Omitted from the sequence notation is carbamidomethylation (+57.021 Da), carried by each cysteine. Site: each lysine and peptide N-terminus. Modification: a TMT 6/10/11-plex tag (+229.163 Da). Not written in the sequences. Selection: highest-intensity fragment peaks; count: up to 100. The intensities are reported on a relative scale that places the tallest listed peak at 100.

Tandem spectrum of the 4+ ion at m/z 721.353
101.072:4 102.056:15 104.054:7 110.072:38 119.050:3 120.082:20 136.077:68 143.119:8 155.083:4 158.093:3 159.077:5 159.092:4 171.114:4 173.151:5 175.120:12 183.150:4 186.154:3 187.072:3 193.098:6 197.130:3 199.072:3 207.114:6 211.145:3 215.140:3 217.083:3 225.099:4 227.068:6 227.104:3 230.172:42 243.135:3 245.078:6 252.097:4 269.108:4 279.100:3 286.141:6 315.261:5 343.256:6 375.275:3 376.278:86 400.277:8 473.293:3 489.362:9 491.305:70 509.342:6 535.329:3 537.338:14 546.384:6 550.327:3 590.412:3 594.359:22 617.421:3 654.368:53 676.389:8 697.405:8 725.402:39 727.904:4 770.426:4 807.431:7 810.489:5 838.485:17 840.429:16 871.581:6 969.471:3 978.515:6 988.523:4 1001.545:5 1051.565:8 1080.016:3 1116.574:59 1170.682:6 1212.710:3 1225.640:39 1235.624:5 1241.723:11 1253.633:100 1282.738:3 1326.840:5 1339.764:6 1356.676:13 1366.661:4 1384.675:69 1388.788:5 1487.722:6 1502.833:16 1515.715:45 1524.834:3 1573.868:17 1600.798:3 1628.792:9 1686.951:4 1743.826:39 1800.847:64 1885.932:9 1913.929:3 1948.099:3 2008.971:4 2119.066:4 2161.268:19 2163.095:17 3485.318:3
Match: IGHGMIYDHMMLDGLEDAYDK - 99%
PTMs: only the fixed ones
Elemental formula: C121[13C]8H198N28[15N]2O38S3
Theoretical neutral mass: 2881.3855 Da
Matched intensity: 78%
Bonds covered: 19 of 20
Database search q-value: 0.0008
Measured neutral mass: 2881.383 Da
Order not shown by the fragments: D17-A18
Fragment matches:
376.278 → y1
491.305 → y2
654.368 → y3
840.429 → y5
969.471 → y6
343.256 → b1
400.277 → b2
537.338 → b3
594.359 → b4
725.402 → b5
838.485 → b6
1001.545 → b7
1116.574 → b8
1253.633 → b9
1384.675 → b10
1515.715 → b11
1628.792 → b12
1743.826 → b13
1800.847 → b14
1913.929 → b15
473.293 → y2-H2O
1235.624 → b9-H2O
1366.661 → b10-H2O
315.261 → a1
509.342 → a3
697.405 → a5
810.489 → a6
1225.640 → a9
1356.676 → a10
1487.722 → a11
1600.798 → a12
1885.932 → a15
143.119 → internal-GL-CO
159.077 → internal-DA-CO
171.114 → internal-GL
187.072 → internal-DA
215.140 → internal-LE-CO
217.083 → internal-ED-CO
227.068 → internal-ED-H2O
243.135 → internal-LE
245.078 → internal-ED
269.108 → internal-HM
279.100 → internal-YD
286.141 → internal-LDG
102.056 → imm. E
104.054 → imm. M
110.072 → imm. H
136.077 → imm. Y
230.172 → cleaved tag

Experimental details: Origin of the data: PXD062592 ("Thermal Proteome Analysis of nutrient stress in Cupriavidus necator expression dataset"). Sample origin: Cupriavidus necator H16. Sample conditions: strain: H16; material: cells. Protease: trypsin. Instrument: Q Exactive. Fragments with a clear isotope pattern were recalculated as singly charged ions.